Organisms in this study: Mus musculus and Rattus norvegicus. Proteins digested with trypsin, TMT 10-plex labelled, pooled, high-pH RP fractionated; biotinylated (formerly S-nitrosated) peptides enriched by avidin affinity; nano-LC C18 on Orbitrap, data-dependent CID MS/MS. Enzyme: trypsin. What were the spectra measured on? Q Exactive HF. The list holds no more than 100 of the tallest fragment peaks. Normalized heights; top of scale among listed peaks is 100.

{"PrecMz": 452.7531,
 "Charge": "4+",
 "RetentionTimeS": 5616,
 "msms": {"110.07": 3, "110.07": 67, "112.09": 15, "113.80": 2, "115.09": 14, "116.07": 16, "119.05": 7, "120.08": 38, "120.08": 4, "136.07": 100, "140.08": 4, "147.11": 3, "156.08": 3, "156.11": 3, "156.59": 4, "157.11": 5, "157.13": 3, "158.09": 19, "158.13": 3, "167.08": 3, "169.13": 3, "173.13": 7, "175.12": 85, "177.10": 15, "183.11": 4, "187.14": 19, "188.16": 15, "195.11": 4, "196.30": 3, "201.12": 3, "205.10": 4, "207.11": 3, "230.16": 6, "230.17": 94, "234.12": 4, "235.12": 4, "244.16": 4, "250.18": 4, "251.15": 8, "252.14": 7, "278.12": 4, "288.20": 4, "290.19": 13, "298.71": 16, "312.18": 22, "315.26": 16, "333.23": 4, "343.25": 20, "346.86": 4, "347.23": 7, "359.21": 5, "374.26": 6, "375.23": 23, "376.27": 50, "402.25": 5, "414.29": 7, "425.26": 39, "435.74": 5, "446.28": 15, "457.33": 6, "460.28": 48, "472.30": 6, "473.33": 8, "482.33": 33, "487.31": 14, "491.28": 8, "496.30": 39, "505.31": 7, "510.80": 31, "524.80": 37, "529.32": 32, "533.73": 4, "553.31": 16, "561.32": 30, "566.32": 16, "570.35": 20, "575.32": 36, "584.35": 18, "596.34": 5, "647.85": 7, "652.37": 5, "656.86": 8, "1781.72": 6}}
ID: (+229.16)-LRPPPEETYALHR (99%)
Theoretical neutral mass: 1806.9944 Da | Bonds covered: 11 of 12 | Order not shown by the fragments: P5-E6
Assignments:
ion	m/z
Y immonium	136.07
intact tag	230.17
y1	175.12
H immonium	110.07
b6++	460.28
y3	425.26
y4	496.30
b7++	524.80
b8++	575.32
b2-NH3	482.33
y2	312.18
b1	343.25
y1-NH3	158.09
b3++	298.71
a1	315.26
b8-H2O++	566.32
R-NH3 immonium	112.09
b3-NH3++	290.19
int LH	251.15
b9++	656.86
b4++	347.23
b9-H2O++	647.85
y1-H2O	157.11
b2++	250.18
int PP	195.11
y2++	156.59